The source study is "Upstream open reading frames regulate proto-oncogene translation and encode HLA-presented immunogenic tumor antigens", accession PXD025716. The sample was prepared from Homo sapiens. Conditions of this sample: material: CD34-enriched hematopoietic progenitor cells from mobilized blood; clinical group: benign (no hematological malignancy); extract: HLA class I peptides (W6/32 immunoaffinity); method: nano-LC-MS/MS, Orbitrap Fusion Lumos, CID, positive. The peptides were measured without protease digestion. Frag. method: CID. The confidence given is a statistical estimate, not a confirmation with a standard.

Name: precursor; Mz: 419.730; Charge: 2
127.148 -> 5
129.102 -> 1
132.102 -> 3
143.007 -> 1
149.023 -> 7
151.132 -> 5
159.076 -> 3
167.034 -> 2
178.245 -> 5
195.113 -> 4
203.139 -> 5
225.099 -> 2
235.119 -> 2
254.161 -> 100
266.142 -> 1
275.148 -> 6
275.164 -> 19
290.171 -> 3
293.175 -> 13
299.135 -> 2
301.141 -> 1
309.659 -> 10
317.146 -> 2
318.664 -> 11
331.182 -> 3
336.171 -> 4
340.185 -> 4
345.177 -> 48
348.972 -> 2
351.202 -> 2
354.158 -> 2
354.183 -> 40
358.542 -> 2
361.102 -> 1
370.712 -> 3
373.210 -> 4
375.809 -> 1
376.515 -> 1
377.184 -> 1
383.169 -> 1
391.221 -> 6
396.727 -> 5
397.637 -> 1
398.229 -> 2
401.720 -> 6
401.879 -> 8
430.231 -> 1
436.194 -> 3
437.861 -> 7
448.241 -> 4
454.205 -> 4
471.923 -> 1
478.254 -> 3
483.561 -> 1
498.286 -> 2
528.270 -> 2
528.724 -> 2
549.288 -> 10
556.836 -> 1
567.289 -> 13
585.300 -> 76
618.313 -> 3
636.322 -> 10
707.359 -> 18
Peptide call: RPHSASAL
ID confidence: 0.98
Share of listed intensity explained: 74% | Measured neutral mass: 837.445 Da
Fragment matches: 132.10 = y(1), 159.08 = int. SA, 203.14 = y(2), 225.10 = int. HS, 235.12 = int. PH, 254.16 = b(2), 266.14 = b(5)-H2O(2+), 275.15 = b(5)(2+), 290.17 = y(3), 309.66 = b(6)-H2O(2+), 317.15 = int. SASA, 318.66 = b(6)(2+), 345.18 = b(7)-H2O(2+), 354.18 = b(7)(2+), 373.21 = b(3)-H2O, 383.17 = int. HSAS, 391.22 = b(3), 430.23 = y(5)-H2O, 448.24 = y(5), 478.25 = b(4), 549.29 = b(5), 567.29 = y(6)-H2O, 585.30 = y(6), 618.31 = b(6)-H2O, 636.32 = b(6), 707.36 = b(7)